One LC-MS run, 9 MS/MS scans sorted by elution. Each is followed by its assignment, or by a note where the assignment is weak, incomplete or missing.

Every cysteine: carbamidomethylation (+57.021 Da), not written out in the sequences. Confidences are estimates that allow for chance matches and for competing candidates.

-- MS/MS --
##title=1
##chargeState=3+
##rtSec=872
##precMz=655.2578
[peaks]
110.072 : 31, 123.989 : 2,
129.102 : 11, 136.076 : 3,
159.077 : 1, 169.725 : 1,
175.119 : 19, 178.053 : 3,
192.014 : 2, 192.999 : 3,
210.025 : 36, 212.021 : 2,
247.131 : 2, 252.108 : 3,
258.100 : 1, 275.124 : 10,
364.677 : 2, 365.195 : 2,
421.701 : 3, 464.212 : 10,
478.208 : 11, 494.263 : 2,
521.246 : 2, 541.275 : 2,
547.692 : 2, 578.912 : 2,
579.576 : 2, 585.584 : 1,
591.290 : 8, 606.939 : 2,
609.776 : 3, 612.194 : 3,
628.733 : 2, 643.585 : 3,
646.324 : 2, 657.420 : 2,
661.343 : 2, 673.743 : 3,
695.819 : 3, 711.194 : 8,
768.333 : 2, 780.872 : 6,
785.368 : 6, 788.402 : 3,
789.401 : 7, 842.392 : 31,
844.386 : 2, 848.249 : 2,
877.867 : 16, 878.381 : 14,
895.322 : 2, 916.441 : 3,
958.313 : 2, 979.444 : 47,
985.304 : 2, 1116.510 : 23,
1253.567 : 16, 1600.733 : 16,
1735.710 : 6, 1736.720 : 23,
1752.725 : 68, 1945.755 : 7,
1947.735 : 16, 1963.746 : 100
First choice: no reliable match

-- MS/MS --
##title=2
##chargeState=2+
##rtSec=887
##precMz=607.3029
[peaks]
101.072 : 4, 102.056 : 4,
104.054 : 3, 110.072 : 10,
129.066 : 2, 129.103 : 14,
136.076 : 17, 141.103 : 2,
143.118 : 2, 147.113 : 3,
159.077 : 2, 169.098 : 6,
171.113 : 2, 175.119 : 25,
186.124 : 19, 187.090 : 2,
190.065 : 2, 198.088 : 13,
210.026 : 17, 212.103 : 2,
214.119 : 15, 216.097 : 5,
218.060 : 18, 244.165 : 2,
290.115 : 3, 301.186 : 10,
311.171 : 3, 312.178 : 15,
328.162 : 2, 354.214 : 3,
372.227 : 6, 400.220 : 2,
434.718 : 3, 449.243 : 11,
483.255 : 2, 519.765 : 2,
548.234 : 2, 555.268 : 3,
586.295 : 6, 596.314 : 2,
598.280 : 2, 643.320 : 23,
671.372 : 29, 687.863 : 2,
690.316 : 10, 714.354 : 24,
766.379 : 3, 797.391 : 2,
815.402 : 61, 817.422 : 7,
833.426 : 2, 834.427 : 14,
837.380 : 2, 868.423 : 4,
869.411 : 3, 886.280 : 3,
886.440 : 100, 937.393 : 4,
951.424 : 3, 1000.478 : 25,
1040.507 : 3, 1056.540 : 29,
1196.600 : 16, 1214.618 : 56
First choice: NVNPVNQTGDR
Probability correct: 50%
Alternative assignments: other (50%)
Matched peaks:
886.44: y8
1000.48: y9
175.12: y1
186.12: a2
214.12: b2
690.32: y6
101.07: Imm-Q
868.42: y8-18
869.41: y8-17
434.72: y8-18(2+)
311.17: internal VNP
766.38: b7
328.16: b3

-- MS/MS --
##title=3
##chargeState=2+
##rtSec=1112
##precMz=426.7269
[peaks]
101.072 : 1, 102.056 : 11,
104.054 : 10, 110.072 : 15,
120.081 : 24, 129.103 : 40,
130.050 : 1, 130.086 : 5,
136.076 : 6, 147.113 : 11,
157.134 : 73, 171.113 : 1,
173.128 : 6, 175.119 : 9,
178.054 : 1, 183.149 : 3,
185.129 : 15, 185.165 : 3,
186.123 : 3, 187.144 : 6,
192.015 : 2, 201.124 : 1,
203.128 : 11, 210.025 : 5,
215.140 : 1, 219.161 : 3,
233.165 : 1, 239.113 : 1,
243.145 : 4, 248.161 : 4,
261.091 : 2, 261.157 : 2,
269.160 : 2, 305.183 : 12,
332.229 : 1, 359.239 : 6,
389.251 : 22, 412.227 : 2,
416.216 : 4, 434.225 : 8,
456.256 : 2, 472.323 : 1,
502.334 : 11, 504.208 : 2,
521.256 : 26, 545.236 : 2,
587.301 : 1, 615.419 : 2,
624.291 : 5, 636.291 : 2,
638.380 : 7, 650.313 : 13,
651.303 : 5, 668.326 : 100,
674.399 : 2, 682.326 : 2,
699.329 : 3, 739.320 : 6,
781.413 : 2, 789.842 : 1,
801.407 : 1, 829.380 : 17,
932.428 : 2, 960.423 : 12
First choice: AIFSEGTK
Probability correct: 99%
Matched peaks:
668.33: y6
157.13: a2
129.10: y1-18
521.26: y5
120.08: Imm-F
185.13: b2
650.31: y6-18
305.18: y3
147.11: y1
102.06: Imm-E
434.23: y4
651.30: y6-17
130.09: y1-17
416.22: y4-18
248.16: y2
781.41: y7

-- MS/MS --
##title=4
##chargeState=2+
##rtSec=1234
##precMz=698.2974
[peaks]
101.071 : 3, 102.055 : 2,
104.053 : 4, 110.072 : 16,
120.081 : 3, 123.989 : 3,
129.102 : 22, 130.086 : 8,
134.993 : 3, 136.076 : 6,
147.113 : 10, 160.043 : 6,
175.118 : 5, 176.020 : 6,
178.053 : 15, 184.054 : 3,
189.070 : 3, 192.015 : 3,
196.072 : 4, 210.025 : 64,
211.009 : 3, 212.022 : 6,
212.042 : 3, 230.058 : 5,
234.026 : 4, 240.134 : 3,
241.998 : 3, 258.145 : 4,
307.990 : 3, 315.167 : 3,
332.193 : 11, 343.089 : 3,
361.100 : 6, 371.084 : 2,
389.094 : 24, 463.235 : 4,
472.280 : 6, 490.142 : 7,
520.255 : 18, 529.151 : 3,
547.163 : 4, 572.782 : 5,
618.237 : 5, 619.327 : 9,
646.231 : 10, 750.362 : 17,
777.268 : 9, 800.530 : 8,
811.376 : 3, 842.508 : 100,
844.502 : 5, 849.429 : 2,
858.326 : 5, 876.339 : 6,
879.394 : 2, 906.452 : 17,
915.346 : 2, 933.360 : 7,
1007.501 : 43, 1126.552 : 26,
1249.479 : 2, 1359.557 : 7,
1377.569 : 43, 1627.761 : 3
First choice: unknown

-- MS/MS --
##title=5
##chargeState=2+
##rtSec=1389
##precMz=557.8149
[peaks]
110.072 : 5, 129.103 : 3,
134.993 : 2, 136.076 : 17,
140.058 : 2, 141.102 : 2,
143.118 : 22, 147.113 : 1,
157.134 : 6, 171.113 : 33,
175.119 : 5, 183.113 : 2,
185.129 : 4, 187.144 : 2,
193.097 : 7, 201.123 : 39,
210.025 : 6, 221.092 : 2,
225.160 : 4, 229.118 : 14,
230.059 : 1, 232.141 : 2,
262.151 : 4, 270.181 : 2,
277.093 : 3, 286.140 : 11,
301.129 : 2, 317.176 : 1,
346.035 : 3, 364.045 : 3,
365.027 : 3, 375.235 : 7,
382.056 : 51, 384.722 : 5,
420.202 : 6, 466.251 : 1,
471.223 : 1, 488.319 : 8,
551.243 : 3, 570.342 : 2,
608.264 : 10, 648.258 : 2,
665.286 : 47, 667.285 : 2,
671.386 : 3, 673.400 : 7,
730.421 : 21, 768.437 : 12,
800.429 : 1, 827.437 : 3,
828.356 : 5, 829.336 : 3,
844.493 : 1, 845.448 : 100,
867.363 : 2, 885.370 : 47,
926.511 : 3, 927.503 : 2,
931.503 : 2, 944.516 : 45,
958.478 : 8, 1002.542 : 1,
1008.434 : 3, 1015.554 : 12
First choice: unassigned
Several fragments fit a peptide of similar m/z: DLGYGGMGMGR (2+, m/z 557.24): y1 175.12, b2 229.12, y2 232.14, b3 286.14, y4 420.20, y5 551.24, y6 608.26, y7 665.29, y9 885.37

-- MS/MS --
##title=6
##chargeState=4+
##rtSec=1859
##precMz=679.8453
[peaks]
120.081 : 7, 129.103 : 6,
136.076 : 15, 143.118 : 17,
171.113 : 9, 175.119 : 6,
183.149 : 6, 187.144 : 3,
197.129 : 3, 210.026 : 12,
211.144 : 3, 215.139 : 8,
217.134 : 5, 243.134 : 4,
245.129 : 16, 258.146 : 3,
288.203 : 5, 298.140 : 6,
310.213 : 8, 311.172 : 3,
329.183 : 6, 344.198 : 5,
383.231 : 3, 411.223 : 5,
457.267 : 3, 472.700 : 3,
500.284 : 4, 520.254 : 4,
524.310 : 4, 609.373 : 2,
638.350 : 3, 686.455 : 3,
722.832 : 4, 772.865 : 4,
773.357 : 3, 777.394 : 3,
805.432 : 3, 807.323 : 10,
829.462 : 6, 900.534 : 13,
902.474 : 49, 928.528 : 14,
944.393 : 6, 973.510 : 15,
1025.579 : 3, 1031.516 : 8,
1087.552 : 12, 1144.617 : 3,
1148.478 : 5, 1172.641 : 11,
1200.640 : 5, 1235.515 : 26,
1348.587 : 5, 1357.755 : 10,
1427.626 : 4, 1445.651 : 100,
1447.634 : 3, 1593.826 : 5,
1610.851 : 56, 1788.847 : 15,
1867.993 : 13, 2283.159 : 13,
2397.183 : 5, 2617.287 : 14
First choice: not identified

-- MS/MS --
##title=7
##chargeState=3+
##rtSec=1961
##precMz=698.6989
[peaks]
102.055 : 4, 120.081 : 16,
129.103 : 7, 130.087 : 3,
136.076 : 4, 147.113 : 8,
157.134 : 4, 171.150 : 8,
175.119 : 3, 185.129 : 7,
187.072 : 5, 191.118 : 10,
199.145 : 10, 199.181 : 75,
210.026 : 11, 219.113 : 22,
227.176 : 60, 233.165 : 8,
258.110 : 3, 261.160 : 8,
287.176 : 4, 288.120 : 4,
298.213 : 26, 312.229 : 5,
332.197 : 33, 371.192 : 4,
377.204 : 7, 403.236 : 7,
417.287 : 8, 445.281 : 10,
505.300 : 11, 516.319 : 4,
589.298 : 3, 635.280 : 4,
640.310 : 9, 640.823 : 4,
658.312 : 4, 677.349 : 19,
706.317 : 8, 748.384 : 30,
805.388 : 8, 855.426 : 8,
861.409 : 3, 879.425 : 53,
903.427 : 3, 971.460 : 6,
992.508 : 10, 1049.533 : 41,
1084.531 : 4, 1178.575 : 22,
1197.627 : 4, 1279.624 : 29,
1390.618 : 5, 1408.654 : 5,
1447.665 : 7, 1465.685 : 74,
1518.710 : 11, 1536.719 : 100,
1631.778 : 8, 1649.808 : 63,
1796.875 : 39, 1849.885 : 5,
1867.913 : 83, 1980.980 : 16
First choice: none found

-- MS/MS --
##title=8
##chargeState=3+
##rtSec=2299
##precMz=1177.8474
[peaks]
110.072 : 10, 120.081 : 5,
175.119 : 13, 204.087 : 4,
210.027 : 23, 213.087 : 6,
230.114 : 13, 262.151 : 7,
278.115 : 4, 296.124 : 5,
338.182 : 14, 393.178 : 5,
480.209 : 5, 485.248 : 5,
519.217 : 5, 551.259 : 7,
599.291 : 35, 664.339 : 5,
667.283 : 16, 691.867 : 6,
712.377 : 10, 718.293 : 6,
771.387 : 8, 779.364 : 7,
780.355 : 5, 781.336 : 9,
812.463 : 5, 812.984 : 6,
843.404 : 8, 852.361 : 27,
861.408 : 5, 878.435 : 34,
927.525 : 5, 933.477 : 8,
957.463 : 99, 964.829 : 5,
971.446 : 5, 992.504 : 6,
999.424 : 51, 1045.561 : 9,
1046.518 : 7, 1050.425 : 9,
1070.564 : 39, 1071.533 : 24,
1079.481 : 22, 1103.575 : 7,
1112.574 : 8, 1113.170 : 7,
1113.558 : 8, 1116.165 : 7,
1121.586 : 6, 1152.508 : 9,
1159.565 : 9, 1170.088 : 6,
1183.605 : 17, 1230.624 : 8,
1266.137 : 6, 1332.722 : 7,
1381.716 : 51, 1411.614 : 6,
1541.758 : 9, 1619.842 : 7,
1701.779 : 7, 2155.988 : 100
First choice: no peptide assigned

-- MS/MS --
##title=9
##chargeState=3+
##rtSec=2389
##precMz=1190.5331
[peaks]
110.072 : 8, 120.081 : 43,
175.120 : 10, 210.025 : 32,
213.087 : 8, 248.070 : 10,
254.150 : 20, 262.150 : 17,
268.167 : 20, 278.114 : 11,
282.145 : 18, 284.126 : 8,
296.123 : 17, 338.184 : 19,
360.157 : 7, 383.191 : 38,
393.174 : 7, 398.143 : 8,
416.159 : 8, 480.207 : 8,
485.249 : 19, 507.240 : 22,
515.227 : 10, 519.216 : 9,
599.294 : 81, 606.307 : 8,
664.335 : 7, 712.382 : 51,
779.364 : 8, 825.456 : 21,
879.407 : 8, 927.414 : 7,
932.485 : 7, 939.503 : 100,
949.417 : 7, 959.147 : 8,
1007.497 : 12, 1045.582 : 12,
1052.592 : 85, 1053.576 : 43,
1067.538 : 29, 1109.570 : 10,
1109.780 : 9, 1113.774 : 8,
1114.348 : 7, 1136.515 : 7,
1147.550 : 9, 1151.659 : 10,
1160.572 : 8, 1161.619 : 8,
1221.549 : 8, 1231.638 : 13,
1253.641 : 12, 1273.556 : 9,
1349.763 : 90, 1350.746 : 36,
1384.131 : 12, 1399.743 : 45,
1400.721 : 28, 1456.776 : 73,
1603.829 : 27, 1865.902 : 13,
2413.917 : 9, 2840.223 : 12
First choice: unassigned

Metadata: Organism of origin: Acanthamoeba castellanii str. Neff. Sample details: strain: Neff; material: purified mature cyst walls. The proteins were cleaved with trypsin.